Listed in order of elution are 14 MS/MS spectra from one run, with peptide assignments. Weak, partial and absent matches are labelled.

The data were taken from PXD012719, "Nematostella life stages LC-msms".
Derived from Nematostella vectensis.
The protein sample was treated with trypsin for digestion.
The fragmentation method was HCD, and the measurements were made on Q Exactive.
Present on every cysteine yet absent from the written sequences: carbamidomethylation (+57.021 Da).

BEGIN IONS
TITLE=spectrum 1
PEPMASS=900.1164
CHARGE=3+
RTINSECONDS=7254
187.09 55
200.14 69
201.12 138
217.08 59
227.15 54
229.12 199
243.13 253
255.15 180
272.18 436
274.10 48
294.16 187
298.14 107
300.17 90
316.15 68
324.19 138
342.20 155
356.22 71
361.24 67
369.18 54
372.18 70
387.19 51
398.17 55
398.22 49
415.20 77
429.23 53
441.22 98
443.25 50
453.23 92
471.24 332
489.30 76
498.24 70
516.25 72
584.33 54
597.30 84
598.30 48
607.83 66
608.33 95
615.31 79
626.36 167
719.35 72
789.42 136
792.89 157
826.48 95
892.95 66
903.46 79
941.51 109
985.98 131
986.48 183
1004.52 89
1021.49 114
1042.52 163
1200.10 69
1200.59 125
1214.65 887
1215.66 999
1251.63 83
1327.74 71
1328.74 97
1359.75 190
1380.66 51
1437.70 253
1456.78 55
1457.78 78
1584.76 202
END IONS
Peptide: WIDTVLGESIFGEN[-17.0265]GGVDTVHQTLK
Confidence: moderate, 70%
Peaks accounted for: y3 at 361.24 | y4 at 489.30 | y5 at 626.36 | y7 at 826.48 | y8 at 941.51 | y12 at 1251.63 | y14 at 1437.70 | y14^2 at 719.35 | y15 at 1584.76 | y15^2 at 792.89 | y17^2 at 892.95 | y19^2 at 985.98 | y20^2 at 1042.52 | y23^2 at 1200.10 | b2 at 300.17 | b3 at 415.20 | b4 at 516.25 | b5 at 615.31 | b4-H2O at 498.24 | b5-H2O at 597.30 | a2 at 272.18 | int GES at 274.10 | int DTV-H2O at 298.14 | int DTV at 316.15 | int LGES at 387.19 | int IDTV at 429.23 | y19^2 iso1 at 986.48 | y23^2 iso1 at 1200.59

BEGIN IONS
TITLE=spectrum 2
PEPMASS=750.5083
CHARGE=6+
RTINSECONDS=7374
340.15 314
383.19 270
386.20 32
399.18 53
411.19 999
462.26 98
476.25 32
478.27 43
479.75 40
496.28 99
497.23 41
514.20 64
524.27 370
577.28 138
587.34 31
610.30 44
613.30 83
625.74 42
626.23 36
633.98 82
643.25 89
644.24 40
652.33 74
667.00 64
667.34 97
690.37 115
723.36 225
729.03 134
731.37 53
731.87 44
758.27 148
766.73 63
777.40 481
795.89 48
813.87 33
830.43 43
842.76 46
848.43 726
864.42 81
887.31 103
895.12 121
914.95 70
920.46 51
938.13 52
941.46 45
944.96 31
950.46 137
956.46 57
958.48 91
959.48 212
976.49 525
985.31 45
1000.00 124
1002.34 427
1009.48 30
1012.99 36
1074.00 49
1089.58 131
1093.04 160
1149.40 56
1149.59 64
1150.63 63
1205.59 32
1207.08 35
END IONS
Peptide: [+43.0058]-AHFDEDEDFTDGTYEGTNLLWVATHEFGHSLGLHHSDVR
Confidence: strong, 85%
Peaks accounted for: y4 at 476.25 | y5 at 613.30 | y8 at 920.46 | y13^2 at 731.37 | y14^2 at 795.89 | y15^2 at 864.42 | y16^2 at 914.95 | y16^3 at 610.30 | y17^2 at 950.46 | y17^3 at 633.98 | y18^2 at 1000.00 | y18^3 at 667.00 | y19^2 at 1093.04 | y19^3 at 729.03 | y20^2 at 1149.59 | y20^3 at 766.73 | y24^3 at 895.12 | y25^3 at 938.13 | b3 at 399.18 | b4 at 514.20 | b5 at 643.25 | b6 at 758.27 | b7 at 887.31 | b8 at 1002.34 | b9 at 1149.40 | b10^2 at 625.74 | y17-H2O^2 at 941.46 | int GTNL at 386.20 | y18^3 iso1 at 667.34

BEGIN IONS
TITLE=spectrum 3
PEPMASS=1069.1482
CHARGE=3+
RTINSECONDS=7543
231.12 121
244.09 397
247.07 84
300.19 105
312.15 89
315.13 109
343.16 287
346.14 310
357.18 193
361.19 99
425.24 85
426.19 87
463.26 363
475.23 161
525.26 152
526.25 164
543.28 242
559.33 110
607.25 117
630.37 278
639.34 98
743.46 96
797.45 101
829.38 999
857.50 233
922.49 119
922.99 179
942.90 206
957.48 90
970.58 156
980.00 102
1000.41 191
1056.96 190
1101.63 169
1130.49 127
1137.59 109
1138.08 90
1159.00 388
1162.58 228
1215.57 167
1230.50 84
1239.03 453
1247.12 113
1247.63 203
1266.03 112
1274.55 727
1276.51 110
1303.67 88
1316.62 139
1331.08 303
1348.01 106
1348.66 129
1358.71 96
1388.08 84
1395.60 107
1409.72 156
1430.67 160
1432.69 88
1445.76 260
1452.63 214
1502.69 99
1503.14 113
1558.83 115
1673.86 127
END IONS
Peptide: SIVNELACGFLDCMYNTGSNKPQENGRE via the M+2 peak
Confidence: very strong, 99%
Peaks accounted for: y3 at 361.19 | y4 at 475.23 | y7 at 829.38 | y8 at 957.48 | y11 at 1215.57 | y12 at 1316.62 | y13 at 1430.67 | y16^2 at 942.90 | y17^2 at 1000.41 | y18^2 at 1056.96 | y19^2 at 1130.49 | y20^2 at 1159.00 | y21^2 at 1239.03 | y22^2 at 1274.55 | y23^2 at 1331.08 | y24^2 at 1395.60 | y25^2 at 1452.63 | b3 at 300.19 | b5 at 543.28 | y21-NH3^2 at 1230.50 | y22-NH3^2 at 1266.03 | b5-H2O at 525.26 | b5-NH3 at 526.25 | b6-NH3 at 639.34 | int NE at 244.09 | int VNE at 343.16 | int NEL at 357.18

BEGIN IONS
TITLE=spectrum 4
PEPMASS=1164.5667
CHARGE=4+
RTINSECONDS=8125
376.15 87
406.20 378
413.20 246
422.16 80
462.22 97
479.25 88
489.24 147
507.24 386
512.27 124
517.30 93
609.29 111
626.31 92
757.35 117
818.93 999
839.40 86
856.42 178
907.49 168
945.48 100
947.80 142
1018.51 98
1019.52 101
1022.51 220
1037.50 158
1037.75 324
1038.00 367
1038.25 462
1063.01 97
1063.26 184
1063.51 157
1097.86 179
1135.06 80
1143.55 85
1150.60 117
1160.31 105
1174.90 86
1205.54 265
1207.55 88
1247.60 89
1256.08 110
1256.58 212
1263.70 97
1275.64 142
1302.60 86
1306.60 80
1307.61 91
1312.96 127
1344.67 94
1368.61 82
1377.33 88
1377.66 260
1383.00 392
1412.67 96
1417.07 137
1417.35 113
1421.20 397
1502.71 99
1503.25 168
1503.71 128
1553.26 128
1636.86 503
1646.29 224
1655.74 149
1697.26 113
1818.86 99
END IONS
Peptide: LEYTPLSDVNMVWTYPGHGPQTMGNLDPFELKDNYLQEIK via the M+2 peak
Confidence: moderate, 80%
Other candidates: LEYTPLSDVN[+0.9840]MVWTYPGHGPQTMGNLDPFELKDNYLQEIK via the M+1 peak (very weak, 10%)
Peaks accounted for, assuming the first: y4 at 517.30 | y7 at 907.49 | y8 at 1022.51 | y9 at 1150.60 | y10 at 1263.70 | y13 at 1636.86 | y13^2 at 818.93 | y22^2 at 1275.64 | y25^2 at 1421.20 | y25^3 at 947.80 | y26^2 at 1502.71 | y27^2 at 1553.26 | y28^2 at 1646.29 | y28^3 at 1097.86 | y34^3 at 1312.96 | y36^3 at 1383.00 | b3 at 406.20 | b4 at 507.24 | b9 at 1018.51 | y25-NH3^2 at 1412.67 | b4-H2O at 489.24 | a4 at 479.25 | int PLSD at 413.20 | int PLSDV at 512.27 | int PLSDVN at 626.31 | b9 iso1 at 1019.52

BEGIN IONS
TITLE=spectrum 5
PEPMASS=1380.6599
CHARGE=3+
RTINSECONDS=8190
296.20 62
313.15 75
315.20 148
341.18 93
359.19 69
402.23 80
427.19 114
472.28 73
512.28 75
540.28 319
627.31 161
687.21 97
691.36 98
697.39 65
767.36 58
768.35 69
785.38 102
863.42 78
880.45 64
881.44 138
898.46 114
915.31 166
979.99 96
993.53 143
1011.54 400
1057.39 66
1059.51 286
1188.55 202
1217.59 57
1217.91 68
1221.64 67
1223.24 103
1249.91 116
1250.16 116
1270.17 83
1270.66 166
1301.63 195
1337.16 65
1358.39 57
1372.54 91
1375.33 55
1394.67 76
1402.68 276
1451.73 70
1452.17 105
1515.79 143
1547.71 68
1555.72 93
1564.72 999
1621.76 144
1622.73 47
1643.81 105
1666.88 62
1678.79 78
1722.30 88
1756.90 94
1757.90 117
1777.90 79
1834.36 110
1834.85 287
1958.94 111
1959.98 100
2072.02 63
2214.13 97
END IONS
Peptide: ILSASPQSNIPEDDDDIDAALSDLQLTLEGSSHSTTSPAK via the M+1 peak
Confidence: strong, 85%
Peaks accounted for: y3 at 315.20 | y4 at 402.23 | y7 at 691.36 | y11 at 1059.51 | y12 at 1188.55 | y13 at 1301.63 | y14 at 1402.68 | y16 at 1643.81 | y17 at 1756.90 | y19^2 at 979.99 | y22 at 2214.13 | y30^2 at 1564.72 | y35^2 at 1834.36 | b5 at 472.28 | b7 at 697.39 | b9 at 898.46 | b10 at 1011.54 | y30-H2O^2 at 1555.72 | b3-H2O at 296.20 | b9-H2O at 880.45 | b9-NH3 at 881.44 | int SPQ at 313.15 | int LSAS at 359.19 | int PQSN at 427.19 | int PQSNI at 540.28 | int PEDDDD at 687.21 | y17 iso1 at 1757.90 | y35^2 iso1 at 1834.85

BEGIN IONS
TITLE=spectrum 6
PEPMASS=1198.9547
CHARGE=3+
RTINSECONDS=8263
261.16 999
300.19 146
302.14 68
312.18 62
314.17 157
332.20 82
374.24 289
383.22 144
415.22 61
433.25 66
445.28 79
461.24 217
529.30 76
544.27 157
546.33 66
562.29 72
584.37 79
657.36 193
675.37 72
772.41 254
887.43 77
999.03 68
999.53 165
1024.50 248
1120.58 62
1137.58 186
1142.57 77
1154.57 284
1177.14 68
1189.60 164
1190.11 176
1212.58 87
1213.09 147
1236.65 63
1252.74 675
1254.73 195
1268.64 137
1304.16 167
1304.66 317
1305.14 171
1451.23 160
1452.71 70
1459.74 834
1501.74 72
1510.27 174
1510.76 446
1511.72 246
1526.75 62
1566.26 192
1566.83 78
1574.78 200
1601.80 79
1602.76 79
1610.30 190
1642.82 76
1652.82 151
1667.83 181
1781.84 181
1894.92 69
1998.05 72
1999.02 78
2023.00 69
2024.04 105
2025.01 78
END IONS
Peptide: IFIAETPTIAIDWVQIENNTSVLHDEFIAHR via the M+2 peak
Confidence: very strong, 99%
Peaks accounted for: y2 at 312.18 | y6 at 772.41 | y7 at 887.43 | y8 at 1024.50 | y9 at 1137.58 | y10 at 1236.65 | y14 at 1652.82 | y15 at 1781.84 | y16 at 1894.92 | y17 at 2023.00 | y19^2 at 1154.57 | y21^2 at 1268.64 | y22^2 at 1304.16 | y25^2 at 1459.74 | y26^2 at 1510.27 | y27^2 at 1574.78 | y28^2 at 1610.30 | b2 at 261.16 | b3 at 374.24 | b4 at 445.28 | b6 at 675.37 | y25-NH3^2 at 1451.23 | y26-NH3^2 at 1501.74 | y27-NH3^2 at 1566.26 | y28-NH3^2 at 1601.80 | b6-H2O at 657.36 | int SVL at 300.19 | int AET at 302.14 | int IAE at 314.17 | int FIA at 332.20 | int FIAE at 461.24 | y22^2 iso1 at 1304.66 | y26^2 iso1 at 1510.76

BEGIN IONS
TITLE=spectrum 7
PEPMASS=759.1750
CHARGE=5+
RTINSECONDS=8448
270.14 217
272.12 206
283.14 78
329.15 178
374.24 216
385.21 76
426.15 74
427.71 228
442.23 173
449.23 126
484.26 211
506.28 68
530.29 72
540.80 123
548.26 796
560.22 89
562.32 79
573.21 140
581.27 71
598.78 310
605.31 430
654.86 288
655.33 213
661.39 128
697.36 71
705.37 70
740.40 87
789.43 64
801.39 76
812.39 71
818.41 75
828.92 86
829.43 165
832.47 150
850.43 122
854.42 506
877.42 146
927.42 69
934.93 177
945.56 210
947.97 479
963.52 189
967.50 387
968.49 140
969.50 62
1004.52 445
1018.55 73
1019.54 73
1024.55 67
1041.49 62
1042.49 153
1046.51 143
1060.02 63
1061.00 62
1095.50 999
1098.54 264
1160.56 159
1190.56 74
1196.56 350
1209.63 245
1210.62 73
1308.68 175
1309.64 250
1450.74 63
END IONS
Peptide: IGHFAEAQILEVLGVDMVDESEVLTPADDANHIDK via the M+1 peak
Confidence: strong, 90%
Peaks accounted for: y6 at 697.36 | y7 at 812.39 | y8 at 927.42 | y10 at 1095.50 | y10^2 at 548.26 | y11 at 1196.56 | y11^2 at 598.78 | y12 at 1309.64 | y16^2 at 877.42 | y17^2 at 934.93 | b6 at 655.33 | b8 at 854.42 | b8^2 at 427.71 | b9 at 967.50 | b9^2 at 484.26 | b10^2 at 540.80 | b11 at 1209.63 | b11^2 at 605.31 | b12 at 1308.68 | b12^2 at 654.86 | b15^2 at 789.43 | b19^2 at 1019.54 | int TPA at 270.14 | int AEA at 272.12 | int EAQ at 329.15 | int LGVD at 385.21 | int EAQI at 442.23

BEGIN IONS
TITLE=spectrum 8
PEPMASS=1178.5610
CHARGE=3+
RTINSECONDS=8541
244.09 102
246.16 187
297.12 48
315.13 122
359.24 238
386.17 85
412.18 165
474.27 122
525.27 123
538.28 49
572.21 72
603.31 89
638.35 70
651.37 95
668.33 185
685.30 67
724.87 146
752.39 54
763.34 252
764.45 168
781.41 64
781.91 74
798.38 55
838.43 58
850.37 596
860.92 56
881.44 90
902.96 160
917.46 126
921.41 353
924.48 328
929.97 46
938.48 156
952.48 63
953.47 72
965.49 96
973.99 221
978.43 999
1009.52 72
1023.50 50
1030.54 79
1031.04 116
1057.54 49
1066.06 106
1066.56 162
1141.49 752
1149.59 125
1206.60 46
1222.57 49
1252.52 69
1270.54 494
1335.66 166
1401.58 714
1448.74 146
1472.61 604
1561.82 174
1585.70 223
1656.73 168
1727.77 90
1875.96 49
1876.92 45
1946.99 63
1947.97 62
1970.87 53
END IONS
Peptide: LLGVHMICPGAGELINEAALAMEYGASCEDIAR via the M+2 peak
Confidence: very strong, 99%
Peaks accounted for: y2 at 246.16 | y3 at 359.24 | y4 at 474.27 | y5 at 603.31 | y6 at 763.34 | y7 at 850.37 | y8 at 921.41 | y9 at 978.43 | y10 at 1141.49 | y11 at 1270.54 | y12 at 1401.58 | y13 at 1472.61 | y14 at 1585.70 | y15 at 1656.73 | y16 at 1727.77 | y18 at 1970.87 | b6 at 651.37 | b7 at 764.45 | b8 at 924.48 | b11 at 1149.59 | b12 at 1206.60 | b13 at 1335.66 | b13^2 at 668.33 | b14 at 1448.74 | b14^2 at 724.87 | b15 at 1561.82 | b15^2 at 781.41 | b16^2 at 838.43 | b17^2 at 902.96 | b18 at 1875.96 | b18^2 at 938.48 | b19 at 1946.99 | b19^2 at 973.99 | b20^2 at 1030.54 | b21^2 at 1066.06 | y11-H2O at 1252.52 | b18-NH3^2 at 929.97 | b19-NH3^2 at 965.49 | b21-NH3^2 at 1057.54 | int NE at 244.09 | int NEA-H2O at 297.12 | int NEA at 315.13 | int NEAA at 386.17 | int PGAGE at 412.18 | int PGAGEL at 525.27 | b15^2 iso1 at 781.91 | b20^2 iso1 at 1031.04 | b21^2 iso1 at 1066.56

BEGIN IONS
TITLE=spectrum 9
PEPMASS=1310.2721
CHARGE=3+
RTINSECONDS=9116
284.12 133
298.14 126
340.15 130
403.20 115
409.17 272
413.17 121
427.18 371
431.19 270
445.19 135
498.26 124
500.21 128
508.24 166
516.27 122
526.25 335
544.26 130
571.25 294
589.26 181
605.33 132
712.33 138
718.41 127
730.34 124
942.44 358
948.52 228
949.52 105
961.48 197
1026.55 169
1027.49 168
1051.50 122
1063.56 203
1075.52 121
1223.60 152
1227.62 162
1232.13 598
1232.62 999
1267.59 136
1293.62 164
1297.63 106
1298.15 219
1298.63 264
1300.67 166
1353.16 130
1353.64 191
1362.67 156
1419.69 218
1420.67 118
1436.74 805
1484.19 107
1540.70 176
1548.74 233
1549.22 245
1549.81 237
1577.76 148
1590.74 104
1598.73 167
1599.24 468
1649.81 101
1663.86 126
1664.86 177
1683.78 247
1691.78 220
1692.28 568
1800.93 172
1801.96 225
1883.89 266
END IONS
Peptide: EIDSVWTEEDEMPSYDTVHNLPYLDMVISETLR via the M+2 peak
Confidence: strong, 90%
Peaks accounted for: y5 at 605.33 | y6 at 718.41 | y8 at 948.52 | y9 at 1063.56 | y12 at 1436.74 | y13 at 1549.81 | y14 at 1663.86 | y15 at 1800.93 | y21^2 at 1232.13 | y22^2 at 1297.63 | y24^2 at 1419.69 | y25^2 at 1484.19 | y27^2 at 1599.24 | y28^2 at 1692.28 | b4 at 445.19 | b5 at 544.26 | b6 at 730.34 | y21-NH3^2 at 1223.60 | y23-H2O^2 at 1353.16 | y23-NH3^2 at 1353.64 | y27-NH3^2 at 1590.74 | y28-NH3^2 at 1683.78 | b3-H2O at 340.15 | b4-H2O at 427.18 | b5-H2O at 526.25 | b6-H2O at 712.33 | b8-H2O at 942.44 | a5 at 516.27 | y14 iso1 at 1664.86

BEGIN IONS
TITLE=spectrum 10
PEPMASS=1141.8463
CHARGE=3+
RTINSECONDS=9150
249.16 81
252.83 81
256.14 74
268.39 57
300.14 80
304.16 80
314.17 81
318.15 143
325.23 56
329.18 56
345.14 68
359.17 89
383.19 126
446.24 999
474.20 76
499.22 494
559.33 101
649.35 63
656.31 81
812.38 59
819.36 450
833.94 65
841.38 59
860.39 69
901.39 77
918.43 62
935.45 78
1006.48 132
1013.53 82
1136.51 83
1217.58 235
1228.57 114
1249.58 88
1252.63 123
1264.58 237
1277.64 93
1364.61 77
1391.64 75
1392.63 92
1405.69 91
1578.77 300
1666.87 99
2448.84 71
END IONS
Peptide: DVVCVPDKWEYPWFSSYEEAMNMLPMAK via the M+1 peak
Confidence: strong, 90%
Peaks accounted for: y4 at 446.24 | y5 at 559.33 | y8 at 935.45 | y9 at 1006.48 | y11 at 1264.58 | b3 at 314.17 | b4 at 474.20 | b10 at 1228.57 | b11 at 1391.64 | y8-NH3 at 918.43 | int PMA at 300.14 | int VVC at 359.17 | int PDKWE at 656.31

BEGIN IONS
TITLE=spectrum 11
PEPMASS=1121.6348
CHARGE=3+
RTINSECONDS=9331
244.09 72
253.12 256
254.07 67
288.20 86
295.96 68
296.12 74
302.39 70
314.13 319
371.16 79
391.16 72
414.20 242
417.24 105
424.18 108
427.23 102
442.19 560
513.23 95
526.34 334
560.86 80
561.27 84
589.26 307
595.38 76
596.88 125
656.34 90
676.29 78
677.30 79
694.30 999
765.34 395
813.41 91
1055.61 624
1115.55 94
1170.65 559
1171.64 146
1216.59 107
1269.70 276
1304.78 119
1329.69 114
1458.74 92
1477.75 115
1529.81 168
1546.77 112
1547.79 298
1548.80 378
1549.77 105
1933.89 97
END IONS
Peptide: LANKVPVVSVIAILGTTEESAVDPLTDVIELR via the M+1 peak
Confidence: weak, 60%
Peaks accounted for: y2 at 288.20 | y3 at 417.24 | y9 at 1055.61 | y11 at 1269.70 | b5 at 526.34 | b11^2 at 560.86

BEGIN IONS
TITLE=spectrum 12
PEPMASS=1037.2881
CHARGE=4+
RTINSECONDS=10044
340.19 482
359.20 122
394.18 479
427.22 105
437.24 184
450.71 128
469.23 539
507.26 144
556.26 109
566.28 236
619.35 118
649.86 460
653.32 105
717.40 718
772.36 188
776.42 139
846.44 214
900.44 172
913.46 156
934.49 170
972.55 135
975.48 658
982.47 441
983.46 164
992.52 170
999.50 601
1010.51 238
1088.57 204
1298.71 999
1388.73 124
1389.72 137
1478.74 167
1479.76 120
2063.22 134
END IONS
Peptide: AYFYNIQVPLASPPIEEPLFSPLEEPLLEEPLLCSK via the M+3 peak
Confidence: strong, 90%
Peaks accounted for: y3 at 394.18 | y4 at 507.26 | y6 at 717.40 | y6^2 at 359.20 | y7 at 846.44 | y8 at 975.48 | y9 at 1088.57 | y11 at 1298.71 | y11^2 at 649.86 | y24^2 at 1388.73 | b6 at 772.36 | b8 at 999.50 | b8-NH3 at 982.47 | int PIE at 340.19 | int PPIE at 437.24 | int PIEE at 469.23 | int PPIEE at 566.28

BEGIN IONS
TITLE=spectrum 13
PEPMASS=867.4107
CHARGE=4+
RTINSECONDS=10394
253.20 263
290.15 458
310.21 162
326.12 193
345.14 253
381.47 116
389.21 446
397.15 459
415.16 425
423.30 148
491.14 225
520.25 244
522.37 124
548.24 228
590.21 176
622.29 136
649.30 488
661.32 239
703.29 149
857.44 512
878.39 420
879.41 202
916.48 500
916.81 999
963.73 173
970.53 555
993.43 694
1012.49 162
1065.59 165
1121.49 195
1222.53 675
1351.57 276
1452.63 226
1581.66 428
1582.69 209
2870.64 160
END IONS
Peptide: LDSTMLPVLLVMEDDIVETETQDTQEMVDR via the M+1 peak
Confidence: very strong, 99%
Peaks accounted for: y2 at 290.15 | y3 at 389.21 | y4 at 520.25 | y5 at 649.30 | y7 at 878.39 | y8 at 993.43 | y9 at 1121.49 | y10 at 1222.53 | y11 at 1351.57 | y12 at 1452.63 | y13 at 1581.66 | b5 at 548.24 | b6 at 661.32 | b8 at 857.44 | b9 at 970.53 | b10-H2O at 1065.59 | int LPV at 310.21 | int TQD at 345.14 | int LPVL at 423.30 | int MEDD at 491.14 | int PVLLV at 522.37

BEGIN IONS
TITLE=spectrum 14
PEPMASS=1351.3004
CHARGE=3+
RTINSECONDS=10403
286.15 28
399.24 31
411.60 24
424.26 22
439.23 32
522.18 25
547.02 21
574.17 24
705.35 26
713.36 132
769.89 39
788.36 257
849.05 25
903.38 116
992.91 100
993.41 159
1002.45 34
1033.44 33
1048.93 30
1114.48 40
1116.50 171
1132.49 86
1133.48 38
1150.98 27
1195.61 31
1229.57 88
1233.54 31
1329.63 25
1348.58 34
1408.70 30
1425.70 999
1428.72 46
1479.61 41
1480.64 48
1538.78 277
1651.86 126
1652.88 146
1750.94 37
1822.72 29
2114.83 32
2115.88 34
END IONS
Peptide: ILETGDSDSDVTDMLDNYEWVILPVLNVDGYEYTR via the M+2 peak
Confidence: moderate, 75%
Other candidates: ILETGDSDSDVTDMLDN[+0.9840]YEWVILPVLNVDGYEYTR via the M+1 peak (very weak, 10%)
Peaks accounted for, assuming the first: y3 at 439.23 | y6 at 788.36 | y7 at 903.38 | y8 at 1002.45 | y9 at 1116.50 | y10 at 1229.57 | y12 at 1425.70 | y12^2 at 713.36 | y13 at 1538.78 | y13^2 at 769.89 | y14 at 1651.86 | y15 at 1750.94 | b10 at 1033.44 | b11 at 1132.49 | b12 at 1233.54 | b13 at 1348.58 | b14 at 1479.61 | b11-H2O at 1114.48 | int WV at 286.15 | int WVI at 399.24 | int DNYE at 522.18